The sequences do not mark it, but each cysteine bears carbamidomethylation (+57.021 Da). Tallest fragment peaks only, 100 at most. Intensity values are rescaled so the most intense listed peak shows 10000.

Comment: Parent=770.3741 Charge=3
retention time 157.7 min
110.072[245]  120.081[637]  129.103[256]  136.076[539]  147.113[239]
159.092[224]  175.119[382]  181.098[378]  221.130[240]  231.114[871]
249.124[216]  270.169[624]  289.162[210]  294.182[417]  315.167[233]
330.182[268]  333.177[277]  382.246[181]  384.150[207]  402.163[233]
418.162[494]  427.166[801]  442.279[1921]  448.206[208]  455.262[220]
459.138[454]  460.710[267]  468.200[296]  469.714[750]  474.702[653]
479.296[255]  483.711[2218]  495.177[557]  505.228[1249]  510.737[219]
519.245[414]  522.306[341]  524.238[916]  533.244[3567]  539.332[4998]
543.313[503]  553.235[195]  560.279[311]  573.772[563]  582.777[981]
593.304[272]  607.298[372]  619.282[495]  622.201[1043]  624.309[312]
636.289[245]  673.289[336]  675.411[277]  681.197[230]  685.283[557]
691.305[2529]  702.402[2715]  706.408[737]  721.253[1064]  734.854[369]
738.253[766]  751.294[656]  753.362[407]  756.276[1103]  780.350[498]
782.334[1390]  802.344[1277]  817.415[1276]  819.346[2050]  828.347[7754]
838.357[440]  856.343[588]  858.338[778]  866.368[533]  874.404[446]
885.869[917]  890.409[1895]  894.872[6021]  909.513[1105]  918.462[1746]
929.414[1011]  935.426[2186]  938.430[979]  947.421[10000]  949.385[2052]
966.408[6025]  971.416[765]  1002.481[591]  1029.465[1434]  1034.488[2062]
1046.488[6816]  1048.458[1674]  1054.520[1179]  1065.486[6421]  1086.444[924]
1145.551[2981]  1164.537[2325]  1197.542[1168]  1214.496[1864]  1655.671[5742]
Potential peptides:
1. QCHGEGSPLVVVVGAQWGDEGK (near certain)
Error: +4.3 ppm
Matched intensity: 47%
Bonds covered: 13 of 21
Observed mass: 2308.100 Da
Ion assignments: 947.421 (y9+) | 1046.488 (y10+) | 1065.486 (b10+) | 966.408 (b9+) | 533.244 (b10++) | 1145.551 (y11+) | 691.305 (y6+) | 1164.537 (b11+) | 483.711 (b9++) | 949.385 (b9-NH3+) | 890.409 (y8+) | 1048.458 (b10-NH3+) | 1029.465 (y10-NH3+) | 802.344 (y7-NH3+) | 505.228 (y5+) | 756.276 (b7+) | 929.414 (y9-H2O+) | 582.777 (b11++) | 524.238 (b10-H2O++) | 427.166 (b8++) | 738.253 (b7-H2O+) | 474.702 (b9-H2O++) | 1002.481 (y20-NH3++) | 573.772 (b11-H2O++) | 418.162 (b8-H2O++) | 673.289 (y6-H2O+) | 333.177 (y3+) | 129.103 (y1-H2O+) | 110.072 (imm(H)) | 147.113 (y1+) | 315.167 (y3-H2O+) | 159.092 (imm(W)) | 448.206 (y4+)

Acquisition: The study's record names Homo sapiens and Toxoplasma gondii RH. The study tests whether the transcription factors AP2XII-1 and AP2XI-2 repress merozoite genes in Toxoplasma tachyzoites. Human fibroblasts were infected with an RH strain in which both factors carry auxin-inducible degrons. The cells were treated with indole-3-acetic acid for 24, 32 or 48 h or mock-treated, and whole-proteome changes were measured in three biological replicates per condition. The sample: strain: RH AP2XII-1 mAID / AP2XI-2 mAID; material: infected human foreskin fibroblast cells; genotype: AP2XII-1 and AP2XI-2 conditional double knockdown (auxin-inducible degron); treatment: indole-3-acetic acid (AP2 depletion); time: 48 h; medium: DMEM with 10% fetal bovine serum. The enzyme used for digestion was trypsin. Measurements were performed with Q Exactive HF as the instrument.